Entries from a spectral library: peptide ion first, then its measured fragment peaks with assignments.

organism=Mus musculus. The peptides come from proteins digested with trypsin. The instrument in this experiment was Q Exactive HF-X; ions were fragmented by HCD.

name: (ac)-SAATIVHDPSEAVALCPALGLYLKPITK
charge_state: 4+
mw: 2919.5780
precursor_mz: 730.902
m/z  rel_int  Annotation
201.087  0.19  b2
217.101  0.09  internal-LC
226.117  0.17
244.128  0.08  a3
248.159  0.18  y2
251.150  0.08
272.123  0.22  b3
282.182  0.10  internal-PAL
283.177  0.09
302.817  0.23
355.161  0.23  b4-H2O
373.171  0.22  b4
385.187  0.11  internal-ALCP
452.285  0.09  internal-PALGL
458.298  0.48  y4
468.245  0.23  b5-H2O
486.255  0.09  b5
502.242  0.10  b10-H2O++
527.245  0.11
555.290  0.12
557.763  0.10
566.764  0.26  b11-H2O++
573.366  0.15  y10++
575.772  0.12  b11++
586.391  0.21  y5
602.283  0.10  b12-H2O++
611.293  0.08  b12++
647.276  0.08
657.413  1.00  y12++
699.476  0.20  y6
708.914  0.48  y13++
722.369  0.12
736.322  0.11
760.354  0.08
765.459  0.27  y14++
800.978  0.40  y15++
826.408  0.08
831.433  0.08
837.415  0.33  b8
838.407  0.14
849.413  0.10
850.511  0.09  y16++
856.520  0.10
861.416  0.10
862.546  0.33  y7
863.535  0.14
879.419  0.14
883.426  0.09
934.458  0.10  b9
950.446  0.12
1003.485  0.18  b10-H2O
1005.504  0.08
1021.494  0.20  b10
1032.645  0.65  y9
1034.638  0.10
1145.727  0.18  y10
1146.716  0.11
1150.540  0.40  b11
1203.567  0.08  b12-H2O
1221.570  0.71  b12
1313.819  0.38  y12
1315.810  0.11
1320.625  0.09
1416.808  0.15
Est. probability: 0.99

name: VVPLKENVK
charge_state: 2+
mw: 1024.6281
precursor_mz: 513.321
m/z  rel_int  Annotation
72.081  0.12  imm. V
84.045  0.07  imm. E-H2O
84.082  0.11  imm. K-NH3
86.097  1.00  imm. L/I
87.056  0.03  imm. N
101.071  0.09
129.102  0.59  y1-H2O
130.087  0.02  y1-NH3
147.113  0.07  y1
155.082  0.07
157.133  0.29
171.149  0.45  a2
175.119  0.15
183.149  0.17
185.128  0.18
186.123  0.35
191.288  0.02
199.144  0.13  b2
211.144  0.04
217.336  0.09
256.165  0.04
257.161  0.21
267.180  0.10
268.165  0.06
285.192  0.15
303.214  0.04
328.235  0.04
338.219  0.09
356.229  0.38
360.224  0.03  y3
370.247  0.05
376.223  0.02
393.198  0.04
396.222  0.03
401.713  0.04
405.248  0.02  y7-H2O++
410.342  0.02
414.252  0.73  y7++
414.314  0.04
431.272  0.07
469.312  0.09
469.927  0.03
475.602  0.06
486.762  0.04
489.267  0.04  y4
524.336  0.03
526.778  0.13
535.290  0.99
560.312  0.05
575.814  0.02
584.825  0.12
617.361  0.13  y5
623.390  0.06
674.357  0.18
677.386  0.06
681.389  0.06  internal-PLKENV
712.900  0.07
730.441  0.06  y6
736.463  0.03
785.388  0.05
802.413  0.07
827.498  0.22  y7
972.513  0.04
1052.554  0.02
Est. probability: 0.99